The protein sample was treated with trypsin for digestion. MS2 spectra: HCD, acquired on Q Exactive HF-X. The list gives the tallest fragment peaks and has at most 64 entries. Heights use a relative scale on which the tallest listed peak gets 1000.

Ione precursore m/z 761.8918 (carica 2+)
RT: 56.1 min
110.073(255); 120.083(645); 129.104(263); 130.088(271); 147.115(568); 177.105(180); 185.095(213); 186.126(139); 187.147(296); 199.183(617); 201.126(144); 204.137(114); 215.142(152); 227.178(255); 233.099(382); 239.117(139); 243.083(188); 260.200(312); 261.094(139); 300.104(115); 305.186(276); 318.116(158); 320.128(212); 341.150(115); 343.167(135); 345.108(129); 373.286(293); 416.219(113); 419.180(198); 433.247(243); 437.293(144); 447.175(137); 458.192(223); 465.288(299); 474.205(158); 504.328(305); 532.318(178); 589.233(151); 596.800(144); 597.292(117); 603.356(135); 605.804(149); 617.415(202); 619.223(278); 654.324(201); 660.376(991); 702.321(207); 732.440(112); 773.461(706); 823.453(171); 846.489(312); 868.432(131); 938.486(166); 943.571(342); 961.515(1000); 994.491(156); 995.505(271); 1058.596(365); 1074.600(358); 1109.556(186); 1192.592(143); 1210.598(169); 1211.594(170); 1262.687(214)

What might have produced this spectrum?
EMGFDGLIGAVQTGK, 99%

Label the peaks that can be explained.
660.376,y7
773.461,y8
120.083,imm F
199.183,internal-LI-CO
147.115,y1
233.099,a2
1058.596,y11
943.571,y10
619.223,b6-H2O
305.186,y3
130.088,y1-NH3
129.104,y1-H2O
227.178,internal-LI
433.247,y4
1262.687,y13
320.128,internal-GFD
243.083,b2-H2O
532.318,y5
318.116,b3
261.094,b2
186.126,y2-H2O
447.175,b4-H2O
603.356,y6
300.104,b3-H2O
204.137,y2
416.219,y4-NH3

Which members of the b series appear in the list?
b2 and b3.